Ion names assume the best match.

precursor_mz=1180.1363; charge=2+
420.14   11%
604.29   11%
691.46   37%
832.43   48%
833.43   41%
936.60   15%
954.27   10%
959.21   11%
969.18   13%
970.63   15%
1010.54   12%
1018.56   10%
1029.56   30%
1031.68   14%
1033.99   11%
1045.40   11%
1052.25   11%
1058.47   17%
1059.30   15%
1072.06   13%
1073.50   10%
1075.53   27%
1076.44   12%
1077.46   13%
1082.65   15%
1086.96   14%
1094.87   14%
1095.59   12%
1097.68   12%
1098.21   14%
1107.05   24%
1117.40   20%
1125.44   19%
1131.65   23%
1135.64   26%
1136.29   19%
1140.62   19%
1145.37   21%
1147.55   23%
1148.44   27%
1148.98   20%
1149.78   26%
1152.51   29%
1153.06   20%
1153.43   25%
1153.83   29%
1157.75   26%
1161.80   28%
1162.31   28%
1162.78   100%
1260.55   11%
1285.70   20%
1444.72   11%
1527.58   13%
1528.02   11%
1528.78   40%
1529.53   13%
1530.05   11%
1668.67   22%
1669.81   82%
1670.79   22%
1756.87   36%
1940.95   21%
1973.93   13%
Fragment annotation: 832.43 (y(7)), 1018.56 (y(9)), 1075.53 (y(10)), 970.63 (y(20)++), 420.14 (b(1)), 604.29 (b(3)), 691.46 (b(4)), 1029.56 (b(8)), 1058.47 (y(10)-NH3), 1082.65 (b(9)-H2O), 1076.44 (y(10) isotope)
Assignment: (tmtpro)-DALSPGALAALGADGWSDVLR
Conf.: high
Modified residues: a TMTpro tag on the N-terminus
Chemical formula: C98[13C]7H168N26[15N]2O33
Calculated mass: 2358.2504 Da
Precursor mass error: +3.2 ppm
Intensity explained: 17%
Cleavages seen: 7 of 20
Taxon: Streptomyces formicae

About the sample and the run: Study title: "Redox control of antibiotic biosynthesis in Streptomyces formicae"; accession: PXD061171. The sample under study is from Streptomyces formicae. Digestion: trypsin. The fragmentation method was CID, and the measurements were made on Orbitrap Eclipse. Fragment masses are of low resolution, good to about 0.5 m/z.